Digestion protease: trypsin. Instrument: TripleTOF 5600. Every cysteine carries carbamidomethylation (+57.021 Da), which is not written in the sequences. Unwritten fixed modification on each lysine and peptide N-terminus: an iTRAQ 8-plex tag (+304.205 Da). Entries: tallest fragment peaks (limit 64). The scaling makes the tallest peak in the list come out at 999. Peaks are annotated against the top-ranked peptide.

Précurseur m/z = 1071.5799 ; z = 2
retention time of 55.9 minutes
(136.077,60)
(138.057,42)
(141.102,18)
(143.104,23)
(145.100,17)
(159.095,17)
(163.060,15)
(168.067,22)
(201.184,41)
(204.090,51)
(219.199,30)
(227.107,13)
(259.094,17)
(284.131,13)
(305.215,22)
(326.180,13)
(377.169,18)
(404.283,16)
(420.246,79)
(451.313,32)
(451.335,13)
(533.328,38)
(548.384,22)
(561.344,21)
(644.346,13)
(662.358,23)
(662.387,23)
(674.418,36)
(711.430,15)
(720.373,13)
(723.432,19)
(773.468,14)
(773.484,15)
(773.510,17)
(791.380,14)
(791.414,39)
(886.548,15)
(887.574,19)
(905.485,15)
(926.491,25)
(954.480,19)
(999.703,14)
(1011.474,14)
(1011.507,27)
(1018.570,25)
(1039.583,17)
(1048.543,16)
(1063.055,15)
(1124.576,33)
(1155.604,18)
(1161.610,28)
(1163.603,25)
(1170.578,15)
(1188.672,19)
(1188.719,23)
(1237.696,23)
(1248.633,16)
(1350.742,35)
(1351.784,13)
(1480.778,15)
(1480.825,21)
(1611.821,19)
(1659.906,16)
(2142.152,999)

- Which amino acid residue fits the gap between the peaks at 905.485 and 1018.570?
  Observed difference: 113.085. Matching residue: leucine or isoleucine (L/I). Residue mass: 113.084.

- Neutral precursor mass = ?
  2141.145 Da, found by subtracting 1.00728 from the m/z and multiplying the difference by 2.

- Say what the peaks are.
  * 905.485 = y8
* 1018.570 = y9 +L
* 1188.672 = y11 +GI
* 1480.778 = y13 +EY
* 420.246 = b1 +D
* 533.328 = b2 +L
* 662.358 = b3 +E
* 791.414 = b4 +E
* 954.480 = b5 +Y
* 1011.507 = b6 +G
* 1124.576 = b7 +I
* 1350.742 = b9 +LL
* 644.346 = b3-H2O
* 1063.055 = parent-NH3^2
* 2142.152 = parent
* 136.077 = Imm-Y
* 305.215 = cleaved tag

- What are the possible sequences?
  #1 DLEEYGILLMQTGLSR (almost certain)